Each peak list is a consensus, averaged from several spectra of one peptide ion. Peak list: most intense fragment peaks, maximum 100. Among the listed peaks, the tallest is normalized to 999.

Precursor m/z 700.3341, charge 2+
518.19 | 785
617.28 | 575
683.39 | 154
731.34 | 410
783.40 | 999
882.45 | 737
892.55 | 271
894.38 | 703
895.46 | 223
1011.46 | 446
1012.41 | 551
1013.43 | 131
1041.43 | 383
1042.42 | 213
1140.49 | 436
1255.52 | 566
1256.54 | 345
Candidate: (itraq4)-DEEVNYFPSR - 99%
Modified residues: an iTRAQ 4-plex tag on the N-terminus
Monoisotopic mass: 1398.6537 Da
Stretches of unproven order: P8-R10
Fragment annotation:
518.19,b3
617.28,b4
731.34,b5
783.40,y6
882.45,y7
894.38,b6
895.46,b6 iso1
1011.46,y8
1041.43,b7
1042.42,b7 iso1
1140.49,y9

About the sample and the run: Source species: Arabidopsis thaliana. Tandem mass spectra were obtained by CID. Fragment m/z values are accurate only to about 0.5.